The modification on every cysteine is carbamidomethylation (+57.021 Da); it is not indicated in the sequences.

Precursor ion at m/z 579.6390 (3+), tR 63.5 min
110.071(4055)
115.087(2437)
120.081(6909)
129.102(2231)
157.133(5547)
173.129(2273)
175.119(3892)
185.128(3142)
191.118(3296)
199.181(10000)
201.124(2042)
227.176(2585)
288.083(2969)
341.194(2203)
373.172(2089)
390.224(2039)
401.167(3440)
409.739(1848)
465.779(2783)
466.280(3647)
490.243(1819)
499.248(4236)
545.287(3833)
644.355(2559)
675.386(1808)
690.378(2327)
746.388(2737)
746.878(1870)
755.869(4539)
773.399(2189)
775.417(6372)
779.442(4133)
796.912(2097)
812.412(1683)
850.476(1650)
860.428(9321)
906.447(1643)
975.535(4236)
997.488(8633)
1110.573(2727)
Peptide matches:
* LLGDDIIHSEVPCLR (near certain)
Formula: C75H125N21O24S
Mass error: +1.4 ppm
Measured neutral mass: 1735.895 Da
Specificity: one end was not made by the enzyme
Ion assignments: {"110.071": "Imm-H", "175.119": "y1", "199.181": "a2", "227.176": "b2", "288.083": "GDD internal", "401.167": "LGDD internal", "490.243": "y8-H2O(2+)", "499.248": "y8(2+)", "545.287": "y4", "644.355": "y5", "755.869": "y13(2+)", "773.399": "y6", "812.412": "y14(2+)", "860.428": "y7", "997.488": "y8", "1110.573": "y9"}

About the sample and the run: enzyme=trypsin. Spectra were acquired by HCD fragmentation; the instrument was Orbitrap Exploris 480.